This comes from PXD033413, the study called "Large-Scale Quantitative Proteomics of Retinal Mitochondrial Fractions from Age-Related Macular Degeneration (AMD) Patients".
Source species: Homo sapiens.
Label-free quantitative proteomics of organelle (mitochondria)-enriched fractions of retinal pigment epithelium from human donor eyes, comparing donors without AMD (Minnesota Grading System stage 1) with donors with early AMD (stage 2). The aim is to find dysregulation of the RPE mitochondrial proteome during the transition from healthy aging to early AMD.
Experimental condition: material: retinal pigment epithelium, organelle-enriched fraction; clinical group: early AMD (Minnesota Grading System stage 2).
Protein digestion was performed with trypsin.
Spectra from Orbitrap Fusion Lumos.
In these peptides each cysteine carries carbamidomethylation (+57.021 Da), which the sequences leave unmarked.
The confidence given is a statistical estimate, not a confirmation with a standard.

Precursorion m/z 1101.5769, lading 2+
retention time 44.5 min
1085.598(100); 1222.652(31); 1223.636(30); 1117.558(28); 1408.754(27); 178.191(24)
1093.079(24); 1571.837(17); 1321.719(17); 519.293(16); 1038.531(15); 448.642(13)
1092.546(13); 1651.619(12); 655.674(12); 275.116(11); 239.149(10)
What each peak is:
y10	1085.598
y11	1222.652
b11	1117.558
y13	1408.754
parent-NH3^2	1093.079
y14	1571.837
y12	1321.719
Possible identities:
#1 KGSGVTTYSVHPGTVQSELVR: probable, 90%
Molecular formula: C95H156N28O32
Theoretical neutral mass: 2201.1440 Da
Mass error: -2.2 ppm
Intensity explained: 61%
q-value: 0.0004
From protein: Retinol dehydrogenase 11 (RDH11, Q8TC12)
Position in protein: 221-241
Protein's organism: Homo sapiens
Specificity: one end was not made by the enzyme
Order not shown by the fragments: K1-T7, P12-R21